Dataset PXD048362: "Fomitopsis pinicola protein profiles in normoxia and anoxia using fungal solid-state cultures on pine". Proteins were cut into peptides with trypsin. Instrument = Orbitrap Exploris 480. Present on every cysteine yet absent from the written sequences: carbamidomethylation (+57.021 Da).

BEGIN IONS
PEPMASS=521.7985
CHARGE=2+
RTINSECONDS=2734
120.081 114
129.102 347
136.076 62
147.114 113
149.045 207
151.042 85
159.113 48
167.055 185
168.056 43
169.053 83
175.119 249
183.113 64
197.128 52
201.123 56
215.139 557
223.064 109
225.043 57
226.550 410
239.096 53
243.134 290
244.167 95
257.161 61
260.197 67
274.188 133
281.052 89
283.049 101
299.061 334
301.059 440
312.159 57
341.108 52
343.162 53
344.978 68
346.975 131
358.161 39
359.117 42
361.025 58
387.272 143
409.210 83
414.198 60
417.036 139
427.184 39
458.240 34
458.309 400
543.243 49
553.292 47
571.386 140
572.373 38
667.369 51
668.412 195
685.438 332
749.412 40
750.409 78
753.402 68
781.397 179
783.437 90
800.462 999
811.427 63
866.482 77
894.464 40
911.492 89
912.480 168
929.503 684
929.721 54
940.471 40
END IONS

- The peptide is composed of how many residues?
  9 residues long.

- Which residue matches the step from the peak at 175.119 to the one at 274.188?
  Observed 99.069, residue mass 99.068, matched to valine (V).

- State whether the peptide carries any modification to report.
  None.

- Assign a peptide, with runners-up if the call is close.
  IEDNLAIVR - 99%

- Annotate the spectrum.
  175.12 (y(1)), 215.14 (a(2)), 243.13 (b(2)), 257.16 (y(2)-NH3), 274.19 (y(2)), 341.11 (int(EDN-H2O)), 343.16 (int(DNL)), 358.16 (b(3)), 359.12 (int(EDN)), 387.27 (y(3)), 414.20 (int(DNLA)), 458.31 (y(4)), 668.41 (y(6)-NH3), 685.44 (y(6)), 783.44 (y(7)-NH3), 800.46 (y(7)), 911.49 (y(8)-H2O), 912.48 (y(8)-NH3), 929.50 (y(8))

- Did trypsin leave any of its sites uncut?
  Missed sites: 0.

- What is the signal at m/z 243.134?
  m/z 243.134 = b(2); the first 2 residues (IE), charge 1+.

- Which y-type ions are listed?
  y1, y2, y3, y4, y6, y7 and y8.